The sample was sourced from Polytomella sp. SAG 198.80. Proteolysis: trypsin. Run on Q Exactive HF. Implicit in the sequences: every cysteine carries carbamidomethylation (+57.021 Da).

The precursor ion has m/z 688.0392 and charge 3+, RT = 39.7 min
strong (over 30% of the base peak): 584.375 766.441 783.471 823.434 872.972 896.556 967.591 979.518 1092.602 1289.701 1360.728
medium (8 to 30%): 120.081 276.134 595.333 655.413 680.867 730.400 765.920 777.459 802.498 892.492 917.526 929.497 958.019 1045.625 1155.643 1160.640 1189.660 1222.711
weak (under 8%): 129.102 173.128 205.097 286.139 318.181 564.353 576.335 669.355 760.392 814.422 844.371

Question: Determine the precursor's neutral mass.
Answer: 2061.096 Da [(m/z − 1.00728) × 3].

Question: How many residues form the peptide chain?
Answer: Length: 19 residues.

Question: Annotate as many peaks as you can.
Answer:
576.335  y5
802.498  y7 +LL
917.526  y8 +D
1045.625  y9 +K
1160.640  y10 +D
1289.701  y11 +E
1360.728  y12 +A
680.867  y12²⁺
730.400  y13²⁺ +V
765.920  y14²⁺ +A
823.434  y15²⁺ +D
872.972  y16²⁺ +V
929.497  y17²⁺ +L
958.019  y18²⁺ +G
205.097  b2 +FG
318.181  b3 +L
129.102  y1-H2O
814.422  y15-H2O²⁺
286.139  int(VDA)
120.081  immonium F

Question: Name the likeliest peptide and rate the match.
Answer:
1. FGLVDAVAEDKDLLETAKK (high, 99%)
Likely interfering peptide: AFGMAIQAPLAGVK [z=2] - b3 276.134, y6 584.375, y7 655.413, y8 783.471, y9 896.556, y10 967.591